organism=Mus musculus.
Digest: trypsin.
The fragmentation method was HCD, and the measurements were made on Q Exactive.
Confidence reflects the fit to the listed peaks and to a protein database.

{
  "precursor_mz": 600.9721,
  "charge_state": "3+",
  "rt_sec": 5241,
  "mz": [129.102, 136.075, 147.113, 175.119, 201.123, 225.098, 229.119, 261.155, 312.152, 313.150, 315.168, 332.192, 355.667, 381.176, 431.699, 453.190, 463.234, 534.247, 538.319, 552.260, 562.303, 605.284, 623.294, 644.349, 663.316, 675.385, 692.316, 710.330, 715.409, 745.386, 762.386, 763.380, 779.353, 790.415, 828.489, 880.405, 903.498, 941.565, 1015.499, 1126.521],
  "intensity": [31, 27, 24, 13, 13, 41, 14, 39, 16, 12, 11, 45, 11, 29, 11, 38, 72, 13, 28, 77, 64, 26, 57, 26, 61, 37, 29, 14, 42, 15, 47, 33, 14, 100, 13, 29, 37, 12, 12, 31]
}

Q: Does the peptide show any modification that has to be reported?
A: No, none.

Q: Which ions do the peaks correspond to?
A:
147.113  y1
261.155  y2
332.192  y3
463.234  y4
562.303  y5
675.385  y6
790.415  y7
903.498  y8
225.098  b2
453.190  b4
552.260  b5
623.294  b6
312.152  b6^2
710.330  b7
355.667  b7^2
1126.521  b11
129.102  y1-H2O
315.168  y3-NH3
534.247  b5-H2O
605.284  b6-H2O
692.316  b7-H2O
779.353  b8-H2O
880.405  b9-H2O
201.123  int. LD-CO
229.119  int. LD

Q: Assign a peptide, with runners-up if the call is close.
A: HSPMVASSTLDIVMANK
Probability: 0.99

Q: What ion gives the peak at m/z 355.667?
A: Peak at m/z 355.667, assigned b7^2: the first 7 residues (HSPMVAS), charge 2+.